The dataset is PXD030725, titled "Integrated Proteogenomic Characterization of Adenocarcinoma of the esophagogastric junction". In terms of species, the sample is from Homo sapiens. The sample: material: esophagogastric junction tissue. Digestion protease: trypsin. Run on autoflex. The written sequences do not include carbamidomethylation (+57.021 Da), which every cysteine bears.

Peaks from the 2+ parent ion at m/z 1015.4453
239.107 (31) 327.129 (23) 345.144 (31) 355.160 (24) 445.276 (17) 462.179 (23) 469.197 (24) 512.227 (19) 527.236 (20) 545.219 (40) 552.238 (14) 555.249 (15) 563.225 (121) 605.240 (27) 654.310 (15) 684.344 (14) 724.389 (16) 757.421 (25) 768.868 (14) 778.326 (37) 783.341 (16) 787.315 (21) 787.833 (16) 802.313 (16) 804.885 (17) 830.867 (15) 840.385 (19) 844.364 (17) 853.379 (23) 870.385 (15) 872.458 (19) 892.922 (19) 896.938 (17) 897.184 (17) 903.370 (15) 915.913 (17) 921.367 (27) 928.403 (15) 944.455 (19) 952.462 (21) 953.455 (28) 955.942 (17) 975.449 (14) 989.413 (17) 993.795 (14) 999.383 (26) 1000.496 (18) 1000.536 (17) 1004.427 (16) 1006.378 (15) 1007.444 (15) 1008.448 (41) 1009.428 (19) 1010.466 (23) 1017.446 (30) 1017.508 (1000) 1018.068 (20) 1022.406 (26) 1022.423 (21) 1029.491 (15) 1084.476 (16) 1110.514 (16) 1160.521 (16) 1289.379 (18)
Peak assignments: 239.107 y2 +GY, 654.310 y6, 783.341 y7 +E, 1008.448 y9 +PQ, 462.179 b5, 563.225 b6 +T, 921.367 b10, 1022.423 b11 +T, 545.219 b6-H2O, 903.370 b10-H2O, 1004.427 b11-H2O
Leading candidate: TSESGTPSSSTPQENTISGY (0.90)
Molecular formula: C82H128N22O38; Theoretical neutral mass: 2028.8760 Da; Precursor error: +0.0 ppm; Explained intensity: 15%; Backbone bonds with an ion: 7 of 19; Neutral mass: 2028.876 Da; Cleavage: one end was not made by the enzyme; Order not fixed by the main ion series: T1-G5, P7-S10, P12-Q13, N15-S18, G19-Y20